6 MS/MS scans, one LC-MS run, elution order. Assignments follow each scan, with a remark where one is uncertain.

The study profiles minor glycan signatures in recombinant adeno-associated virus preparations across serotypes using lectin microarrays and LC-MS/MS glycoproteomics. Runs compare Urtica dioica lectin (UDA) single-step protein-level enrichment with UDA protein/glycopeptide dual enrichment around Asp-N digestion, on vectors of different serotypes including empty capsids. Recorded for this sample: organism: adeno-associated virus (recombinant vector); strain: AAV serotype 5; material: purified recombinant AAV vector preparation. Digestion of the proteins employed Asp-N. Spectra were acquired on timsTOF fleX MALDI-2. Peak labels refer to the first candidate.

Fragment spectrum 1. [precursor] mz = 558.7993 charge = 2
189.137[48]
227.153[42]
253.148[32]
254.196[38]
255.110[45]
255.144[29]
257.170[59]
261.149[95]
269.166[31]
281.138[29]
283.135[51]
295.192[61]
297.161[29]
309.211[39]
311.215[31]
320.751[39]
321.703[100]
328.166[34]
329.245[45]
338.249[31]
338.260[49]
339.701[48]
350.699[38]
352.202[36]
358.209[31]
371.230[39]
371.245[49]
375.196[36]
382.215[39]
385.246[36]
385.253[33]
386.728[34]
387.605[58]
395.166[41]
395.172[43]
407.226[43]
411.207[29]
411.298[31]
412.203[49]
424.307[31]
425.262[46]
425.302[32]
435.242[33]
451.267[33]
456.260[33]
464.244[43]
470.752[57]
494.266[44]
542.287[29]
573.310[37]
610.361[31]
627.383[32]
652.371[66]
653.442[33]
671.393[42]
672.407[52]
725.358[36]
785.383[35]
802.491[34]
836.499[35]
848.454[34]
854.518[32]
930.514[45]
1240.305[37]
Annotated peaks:
| m/z | ion |
|---|---|
| 261.149 | y2 +LE |
| 930.514 | y8 |
| 542.287 | y5-H2O |
| 297.161 | b3-H2O |
| 411.207 | b4-H2O |
| 652.371 | b6-H2O |
Candidate peptides: {"DAKNKLEGLE": "60%"}

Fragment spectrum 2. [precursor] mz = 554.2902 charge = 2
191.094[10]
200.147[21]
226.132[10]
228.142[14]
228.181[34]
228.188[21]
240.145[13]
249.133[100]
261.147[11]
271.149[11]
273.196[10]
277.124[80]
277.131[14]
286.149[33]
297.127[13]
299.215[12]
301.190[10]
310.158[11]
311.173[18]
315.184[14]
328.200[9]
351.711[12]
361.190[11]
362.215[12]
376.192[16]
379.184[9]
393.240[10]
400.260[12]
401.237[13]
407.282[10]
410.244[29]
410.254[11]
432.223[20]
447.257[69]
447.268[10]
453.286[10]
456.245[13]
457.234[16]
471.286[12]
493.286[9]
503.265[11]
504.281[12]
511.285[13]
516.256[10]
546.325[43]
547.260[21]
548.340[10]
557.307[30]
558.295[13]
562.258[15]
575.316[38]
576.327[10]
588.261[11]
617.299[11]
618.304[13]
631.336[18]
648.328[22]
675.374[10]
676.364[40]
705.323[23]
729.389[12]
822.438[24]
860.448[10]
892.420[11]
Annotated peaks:
| m/z | ion |
|---|---|
| 447.257 | y5 |
| 546.325 | y6 +V |
| 675.374 | y7 +E |
| 822.438 | y8 +F |
| 562.258 | b5 |
| 860.448 | b8 +VKA |
Candidate peptides: {"DGIFEVKATAG": "90%"}
Mods: none; Chemical formula: C49H78N12O17; Order not shown by the fragments: D1-I3, K7-A8, T9-G11

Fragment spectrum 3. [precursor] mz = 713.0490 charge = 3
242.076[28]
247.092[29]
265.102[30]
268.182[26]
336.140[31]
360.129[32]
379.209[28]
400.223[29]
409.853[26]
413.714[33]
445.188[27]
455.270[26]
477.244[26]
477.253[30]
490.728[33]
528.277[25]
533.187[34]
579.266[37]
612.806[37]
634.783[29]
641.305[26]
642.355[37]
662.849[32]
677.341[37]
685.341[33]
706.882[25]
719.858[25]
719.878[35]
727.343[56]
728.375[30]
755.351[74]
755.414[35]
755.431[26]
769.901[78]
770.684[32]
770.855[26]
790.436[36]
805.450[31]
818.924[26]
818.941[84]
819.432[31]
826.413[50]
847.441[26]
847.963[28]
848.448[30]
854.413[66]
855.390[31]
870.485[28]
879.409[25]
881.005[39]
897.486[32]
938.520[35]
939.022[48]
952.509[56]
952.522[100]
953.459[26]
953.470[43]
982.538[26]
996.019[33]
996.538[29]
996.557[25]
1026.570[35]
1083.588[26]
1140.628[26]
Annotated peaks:
| m/z | ion |
|---|---|
| 641.305 | b6 |
| 755.351 | b7 +N |
| 854.413 | b8 +V |
| 953.470 | b9 +V |
| 477.244 | b9++ |
| 719.878 | b13++ |
| 818.941 | b15++ +VV |
| 847.441 | b16++ +G |
| 952.522 | b18++ +PI |
| 996.019 | b19++ +S |
| 819.432 | y17-NH3++ |
| 826.413 | a8 |
Candidate peptides: {"DNRPASNVVVTERVVGPISGA": "90%"}
Mods: none; Chemical formula: C90H153N29O31; Order not shown by the fragments: D1-S6, V10-R13, P17-I18, G20-A21

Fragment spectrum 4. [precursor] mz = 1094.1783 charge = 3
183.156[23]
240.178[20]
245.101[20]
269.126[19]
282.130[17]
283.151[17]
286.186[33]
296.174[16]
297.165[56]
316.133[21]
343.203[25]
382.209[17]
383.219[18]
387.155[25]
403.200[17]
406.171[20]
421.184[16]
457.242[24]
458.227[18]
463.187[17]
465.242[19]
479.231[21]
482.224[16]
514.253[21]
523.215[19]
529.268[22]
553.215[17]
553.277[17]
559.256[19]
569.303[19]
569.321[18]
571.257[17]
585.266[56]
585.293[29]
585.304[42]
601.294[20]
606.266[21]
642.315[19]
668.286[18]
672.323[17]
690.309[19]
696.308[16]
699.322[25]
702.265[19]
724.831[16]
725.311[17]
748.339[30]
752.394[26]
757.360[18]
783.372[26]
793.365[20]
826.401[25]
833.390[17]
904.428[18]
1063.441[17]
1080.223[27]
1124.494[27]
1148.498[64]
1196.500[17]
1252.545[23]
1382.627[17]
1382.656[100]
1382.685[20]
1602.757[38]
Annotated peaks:
| m/z | ion |
|---|---|
| 343.203 | y4 |
| 457.242 | y6 +GG |
| 514.253 | y7 +G |
| 585.304 | y8 +A |
| 672.323 | y9 +S |
| 904.428 | y11 +TM |
| 1602.757 | y19 |
| 387.155 | b4 |
| 1382.656 | b14 |
| 523.215 | b6-H2O |
| 1124.494 | b12-NH3 |
| 1252.545 | b13-NH3 |
| 269.126 | internal GGGP |
| 585.266 | internal PSGSQQ |
Candidate peptides: {"DAEAGPSGSQQLQIPAQPASSLGADTMSAGGGGPLG": "90%"}
Mods: none; Chemical formula: C135H218N40O53S; Order not shown by the fragments: D1-A4, G5-I14, P15-Q17, P18-D25, T26-M27, G33-G36

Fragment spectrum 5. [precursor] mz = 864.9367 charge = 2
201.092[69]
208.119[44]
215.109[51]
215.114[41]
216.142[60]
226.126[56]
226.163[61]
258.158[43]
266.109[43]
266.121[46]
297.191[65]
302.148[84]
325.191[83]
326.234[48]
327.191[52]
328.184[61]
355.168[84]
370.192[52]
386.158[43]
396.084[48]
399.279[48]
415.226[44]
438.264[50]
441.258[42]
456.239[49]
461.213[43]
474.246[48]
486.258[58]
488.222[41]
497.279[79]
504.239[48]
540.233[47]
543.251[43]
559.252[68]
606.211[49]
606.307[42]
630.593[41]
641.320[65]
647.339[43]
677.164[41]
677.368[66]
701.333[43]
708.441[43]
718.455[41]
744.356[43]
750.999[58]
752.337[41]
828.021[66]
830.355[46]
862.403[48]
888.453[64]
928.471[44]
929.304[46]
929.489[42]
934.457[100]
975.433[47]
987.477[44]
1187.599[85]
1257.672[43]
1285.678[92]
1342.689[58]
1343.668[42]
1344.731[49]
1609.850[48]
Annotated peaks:
| m/z | ion |
|---|---|
| 415.226 | b4 |
| 862.403 | b8 |
| 1285.678 | b13 |
| 1342.689 | b14 +G |
| 1257.672 | a13 |
Candidate peptides: {"DVSIGIKC[+45.9877]APGVVGPAEA": "60%"}

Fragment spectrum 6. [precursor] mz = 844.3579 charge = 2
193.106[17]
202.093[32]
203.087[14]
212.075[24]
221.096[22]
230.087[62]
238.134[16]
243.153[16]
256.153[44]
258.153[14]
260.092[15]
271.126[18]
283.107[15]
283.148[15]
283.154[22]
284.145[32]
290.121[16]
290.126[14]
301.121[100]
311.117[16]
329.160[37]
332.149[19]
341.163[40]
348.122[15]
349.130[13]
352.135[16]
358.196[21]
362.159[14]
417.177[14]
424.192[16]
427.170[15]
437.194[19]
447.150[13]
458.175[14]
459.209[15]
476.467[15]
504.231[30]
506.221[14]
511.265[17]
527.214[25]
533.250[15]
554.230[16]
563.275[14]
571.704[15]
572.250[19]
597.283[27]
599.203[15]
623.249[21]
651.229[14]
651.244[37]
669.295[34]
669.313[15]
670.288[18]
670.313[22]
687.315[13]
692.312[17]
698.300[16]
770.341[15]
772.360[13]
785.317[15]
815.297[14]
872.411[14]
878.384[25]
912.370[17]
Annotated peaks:
| m/z | ion |
|---|---|
| 572.250 | y4 |
| 669.295 | y5 +P |
| 770.341 | y6 +T |
| 283.107 | b3-H2O |
| 447.150 | b4-NH3 |
| 651.244 | b6-NH3 |
Candidate peptides: {"DNAYFGYSTPWGYF": "60%"}